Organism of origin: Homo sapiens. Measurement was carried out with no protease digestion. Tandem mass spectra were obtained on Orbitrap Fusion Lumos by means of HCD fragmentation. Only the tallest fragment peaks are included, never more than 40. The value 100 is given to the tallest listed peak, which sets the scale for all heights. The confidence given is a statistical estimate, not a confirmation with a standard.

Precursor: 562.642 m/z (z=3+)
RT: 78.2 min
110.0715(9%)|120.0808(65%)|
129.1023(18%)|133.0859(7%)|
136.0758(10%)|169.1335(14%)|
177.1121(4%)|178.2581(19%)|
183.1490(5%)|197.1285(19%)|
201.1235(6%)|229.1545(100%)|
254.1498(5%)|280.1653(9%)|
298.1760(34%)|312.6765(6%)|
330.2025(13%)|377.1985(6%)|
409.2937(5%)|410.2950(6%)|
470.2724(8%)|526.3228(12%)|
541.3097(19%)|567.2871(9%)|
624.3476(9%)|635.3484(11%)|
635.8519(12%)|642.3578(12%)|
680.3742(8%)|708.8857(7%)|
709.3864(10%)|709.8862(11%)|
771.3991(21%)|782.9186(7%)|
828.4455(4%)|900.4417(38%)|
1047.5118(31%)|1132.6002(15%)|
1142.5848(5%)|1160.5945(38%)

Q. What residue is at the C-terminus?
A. L/I, that is, leucine or isoleucine.

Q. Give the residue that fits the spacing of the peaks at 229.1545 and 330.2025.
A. The observed gap, 101.0480, agrees with the residue mass of threonine (T), 101.0477.

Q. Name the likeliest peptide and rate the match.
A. RAELATEEFLPVTPI
Probability correct: 99%

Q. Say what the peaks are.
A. 229.1545 y2, 120.0808 F immonium, 1160.5945 b10, 900.4417 b8, 298.1760 internal-PVT, 1047.5118 b9, 771.3991 b7, 541.3097 b5, 197.1285 internal-PV, 1132.6002 a10, 169.1335 internal-PV-CO, 330.2025 y3, 642.3578 b6, 526.3228 y5, 280.1653 internal-PVT-H2O, 624.3476 b6-H2O, 470.2724 b4, 201.1235 internal-VT, 377.1985 b7-H2O++, 312.6765 b6-H2O++, 1142.5848 b10-H2O